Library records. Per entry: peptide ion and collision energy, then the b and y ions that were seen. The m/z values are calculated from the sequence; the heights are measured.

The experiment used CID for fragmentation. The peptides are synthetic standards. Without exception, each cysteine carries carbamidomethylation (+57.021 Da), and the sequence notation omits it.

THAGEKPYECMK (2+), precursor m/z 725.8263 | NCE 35
239.114	40	b2
278.153	5	y2
310.151	23	b3
361.185	1	b7++
367.172	7	b4
414.175	11	y6++
438.184	19	y3
478.222	7	y7++
496.215	39	b5
507.238	1	b9++
567.227	8	y4
571.254	4	y9++
587.253	14	b10++
606.773	42	y10++
624.310	33	b6
652.774	22	b11++
675.302	36	y11++
730.290	1	y5
827.343	100	y6
884.426	7	b8
955.438	43	y7
1013.469	26	b9
1084.480	13	y8
1141.502	63	y9
1173.499	10	b10
1212.539	99	y10
1304.540	11	b11
1349.598	1	y11

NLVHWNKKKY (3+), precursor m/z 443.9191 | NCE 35
182.081	2	y1
228.134	6	b2
283.687	1	y4++
310.176	2	y2
327.203	2	b3
340.708	1	y5++
382.696	1	b6++
433.748	4	y6++
438.271	2	y3
464.262	1	b4
502.277	20	y7++
510.791	1	b8++
551.811	100	y8++
566.366	3	y4
574.838	4	b9++
608.353	9	y9++
650.341	2	b5
680.409	1	y5
764.384	1	b6
866.488	1	y6
892.479	1	b7
1003.547	1	y7
1020.574	1	b8

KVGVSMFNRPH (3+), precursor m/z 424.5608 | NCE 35
143.100	3	b3++
156.077	22	y1
205.119	1	y3++
228.171	4	b2
236.150	1	b5++
253.130	12	y2
262.140	12	y4++
285.192	2	b3
301.670	3	b6++
335.675	22	y5++
375.204	11	b7++
384.261	4	b4
401.195	12	y6++
409.231	30	y3
432.226	1	b8++
444.711	22	y7++
471.293	11	b5
494.245	9	y8++
510.276	18	b9++
522.756	73	y9++
523.274	100	y4
558.803	14	b10++
572.290	70	y10++
602.333	16	b6
670.342	25	y5
749.401	1	b7
801.382	3	y6
863.444	1	b8
888.414	5	y7
987.483	1	y8
1019.545	1	b9
1044.504	1	y9

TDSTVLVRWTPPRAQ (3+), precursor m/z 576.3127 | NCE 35
217.082	9	b2
218.114	1	y2
236.137	1	y4++
284.664	15	y5++
304.114	2	b3
335.188	1	y6++
374.215	1	y3
405.162	3	b4
428.227	3	y7++
436.745	7	b8++
471.267	8	y4
504.230	14	b5
506.278	19	y8++
529.785	9	b9++
555.812	25	y9++
568.320	77	y5
580.309	1	b10++
612.354	41	y10++
617.314	4	b6
628.835	4	b11++
661.888	34	y11++
669.368	8	y6
677.362	1	b12++
712.412	22	y12++
716.383	5	b7
755.928	100	y13++
790.931	33	b14++
813.442	2	y14++
855.447	8	y7
872.484	5	b8
1011.548	1	y8
1058.563	2	b9
1159.611	5	b10

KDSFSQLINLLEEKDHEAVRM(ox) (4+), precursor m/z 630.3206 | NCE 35
211.115	1	y3++
244.129	1	b2
253.459	1	y6+++
283.134	1	b5++
291.801	1	y7+++
311.155	1	y5++
322.154	2	y2
331.161	1	b3
347.164	1	b6++
377.513	1	y9+++
379.684	3	y6++
403.706	3	b7++
420.528	1	y10+++
421.223	3	y3
437.198	5	y7++
458.222	5	y11+++
460.248	3	b8++
478.230	2	b4
492.260	8	y4
495.917	2	y12+++
501.245	6	y8++
517.269	5	b9++
533.931	15	y13+++
549.298	1	b14+++
565.767	12	y9++
571.626	12	y14+++
573.811	12	b10++
587.640	1	b15+++
609.321	4	y15+++
621.302	23	y5
630.353	1	b11++
633.327	1	b16+++
676.341	18	b17+++
681.018	4	y17+++
686.830	64	y11++
693.320	16	b6
700.020	2	b18+++
730.040	3	y18+++
733.043	1	b19+++
743.372	23	y12++
758.361	4	y6
759.396	16	b13++
797.393	35	y20+++
800.393	100	y13++
806.404	33	b7
823.443	1	b14++
856.935	22	y14++
873.388	5	y7
880.957	7	b15++
913.477	8	y15++
919.488	8	b8
977.507	3	y16++
1001.483	1	y8
1014.008	1	b17++
1021.023	2	y17++
1033.531	7	b9
1049.526	1	b18++
1094.557	1	y18++
1130.526	1	y9
1138.073	1	y19++
1146.615	3	b10
1195.586	1	y20++
1259.568	1	y10
1259.699	1	b11
1372.653	1	y11
1388.742	1	b12
1517.785	1	b13

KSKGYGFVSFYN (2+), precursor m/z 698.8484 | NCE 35
216.134	4	b2
296.124	42	y2
311.171	12	b6++
344.229	10	b3
401.251	4	b4
434.240	6	b8++
443.193	11	y3
477.756	4	b9++
530.225	14	y4
551.290	25	b10++
564.314	32	b5
591.285	7	y10++
621.336	14	b6
629.293	16	y5
632.822	95	b11++
768.404	32	b7
776.361	3	y6
833.383	7	y7
867.472	100	b8
954.504	38	b9
996.446	4	y8
1053.468	12	y9
1101.573	71	b10
1181.563	20	y10
1264.636	14	b11
1268.595	42	y11

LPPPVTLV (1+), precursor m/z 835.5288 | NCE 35
308.197	1	b3
332.218	1	y3
405.250	1	b4
431.286	1	y4
504.318	8	b5
528.339	3	y5
605.366	8	b6
625.392	100	y6
718.450	22	b7
722.445	36	y7

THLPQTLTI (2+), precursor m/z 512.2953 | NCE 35
225.129	1	b4++
233.150	38	y2
239.114	2	b2
289.158	1	b5++
339.682	1	b6++
346.234	3	y3
352.198	5	b3
396.224	9	b7++
446.748	100	b8++
449.251	1	b4
461.771	1	y8++
575.340	1	y5
577.309	10	b5
672.393	4	y6
678.357	6	b6
785.477	2	y7
791.441	65	b7
892.489	15	b8
922.536	1	y8

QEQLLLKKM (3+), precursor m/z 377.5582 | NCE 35
150.058	12	y1
203.628	3	y3++
258.108	7	b2
260.170	26	y4++
278.153	10	y2
316.712	100	y5++
373.254	26	y6++
386.167	1	b3
406.248	7	y3
427.261	1	b7++
437.283	92	y7++
491.308	89	b8++
499.251	7	b4
501.804	14	y8++
519.332	43	y4
612.335	1	b5
632.416	6	y5
725.419	1	b6
745.500	1	y6
853.514	1	b7

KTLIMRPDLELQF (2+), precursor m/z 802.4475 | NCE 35
230.150	1	b2
294.145	3	y2
343.234	1	b3
372.233	1	b6++
407.229	2	y3
420.760	1	b7++
456.318	2	b4
478.273	1	b8++
509.272	1	y8++
534.815	1	b9++
536.271	1	y4
587.359	2	b5
599.337	6	b10++
631.334	1	y10++
649.356	3	y5
655.879	17	b11++
687.876	1	y11++
719.908	100	b12++
738.400	1	y12++
743.460	13	b6
764.383	1	y6
840.512	1	b7
861.435	7	y7
955.539	14	b8
1017.536	6	y8
1068.623	7	b9
1148.577	11	y9
1197.666	14	b10
1261.661	5	y10
1310.750	23	b11
1374.745	6	y11
1438.809	1	b12
1475.793	8	y12

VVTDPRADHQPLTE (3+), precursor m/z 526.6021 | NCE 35
148.060	1	y1
199.144	12	b2
249.108	2	y2
300.192	1	b3
334.690	1	b6++
362.192	1	y3
362.685	1	y6++
370.208	1	b7++
415.219	26	b4
420.198	1	y7++
459.245	3	y4
496.251	1	b9++
512.271	2	b5
533.767	1	y9++
560.281	2	b10++
582.294	100	y10++
587.304	1	y5
639.807	3	y11++
665.349	8	b12++
668.373	1	b6
690.331	74	y12++
715.873	12	b13++
724.362	2	y6
739.865	7	y13++
839.389	1	y7
854.437	1	b8
910.427	1	y8
991.496	1	b9
1119.554	1	b10